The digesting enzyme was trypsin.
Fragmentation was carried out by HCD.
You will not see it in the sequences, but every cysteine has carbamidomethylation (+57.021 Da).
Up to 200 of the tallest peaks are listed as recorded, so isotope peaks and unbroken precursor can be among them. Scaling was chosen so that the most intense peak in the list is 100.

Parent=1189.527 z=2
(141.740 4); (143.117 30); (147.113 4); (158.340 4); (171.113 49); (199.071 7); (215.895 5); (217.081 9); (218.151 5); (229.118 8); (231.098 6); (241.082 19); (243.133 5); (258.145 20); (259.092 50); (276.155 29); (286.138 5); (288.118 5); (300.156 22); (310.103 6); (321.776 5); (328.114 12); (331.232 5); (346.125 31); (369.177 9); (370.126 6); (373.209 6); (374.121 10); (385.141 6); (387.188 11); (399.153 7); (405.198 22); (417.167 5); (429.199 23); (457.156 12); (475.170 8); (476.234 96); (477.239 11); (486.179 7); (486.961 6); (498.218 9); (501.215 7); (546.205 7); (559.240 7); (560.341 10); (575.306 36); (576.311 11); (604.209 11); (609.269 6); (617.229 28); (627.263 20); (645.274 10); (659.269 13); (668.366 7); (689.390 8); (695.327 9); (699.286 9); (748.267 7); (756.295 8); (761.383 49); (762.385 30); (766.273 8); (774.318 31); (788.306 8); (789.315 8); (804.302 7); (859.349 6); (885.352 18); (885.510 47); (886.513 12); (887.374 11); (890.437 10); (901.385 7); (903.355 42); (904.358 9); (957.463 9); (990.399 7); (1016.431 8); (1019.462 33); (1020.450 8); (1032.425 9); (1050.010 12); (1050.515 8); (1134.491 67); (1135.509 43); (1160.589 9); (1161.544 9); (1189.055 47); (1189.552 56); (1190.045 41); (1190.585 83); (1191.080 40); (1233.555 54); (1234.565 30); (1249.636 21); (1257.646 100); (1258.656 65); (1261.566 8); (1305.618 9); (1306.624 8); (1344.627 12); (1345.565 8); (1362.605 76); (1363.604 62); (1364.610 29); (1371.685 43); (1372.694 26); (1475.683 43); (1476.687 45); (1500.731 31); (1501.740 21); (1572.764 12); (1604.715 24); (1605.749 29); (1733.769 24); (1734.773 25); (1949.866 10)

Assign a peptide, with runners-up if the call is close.
AVEESEEEIEVDEEWVAEEK [99%]

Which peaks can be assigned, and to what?
a_2 143.117 | y_1 147.113 | b_2 171.113 | int ES-H2O 199.071 | int ES 217.081 | int VE 229.118 | int EE-CO 231.098 | int EE-H2O 241.082 | int EI 243.133 | y_2-H2O 258.145 | int EE 259.092 | y_2 276.155 | b_3 300.156 | int EES-H2O 328.114 | int EES 346.125 | int DEE 374.121 | y_3-H2O 387.188 | y_3 405.198 | b_4 429.199 | int EESE 475.170 | y_4 476.234 | y_4 13C 477.239 | b_5-H2O 498.218 | int EEEI 501.215 | y_5 575.306 | y_5 13C 576.311 | b_6-H2O 627.263 | b_6 645.274 | b_7-H2O 756.295 | y_6 761.383 | y_6 13C 762.385 | b_7 774.318 | b_8-H2O 885.352 | y_7 890.437 | b_8 903.355 | b_8 13C 904.358 | b_9 1016.431 | y_8 1019.462 | y_9 1134.491 | y_10 1233.555 | y_10 13C 1234.565 | y_11-NH3 1345.565 | y_11 1362.605 | y_11 13C 1363.604 | y_11 13C2 1364.610 | y_12 1475.683 | y_12 13C 1476.687 | y_13 1604.715 | y_14 1733.769 | y_14 13C 1734.773 | y_16 1949.866

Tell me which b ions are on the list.
b2, b3, b4, b6, b7, b8 and b9.

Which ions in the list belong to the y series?
y1, y2, y3, y4, y5, y6, y7, y8, y9, y10, y11, y12, y13, y14 and y16.

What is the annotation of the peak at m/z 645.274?
The peak at m/z 645.274 belongs to b_6, i.e. the first 6 residues (AVEESE), charge 1+.

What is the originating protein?
Uncharacterized protein (B9G79_08680, A0A1Z3N870, Bdellovibrio bacteriovorus), residues 149 to 168.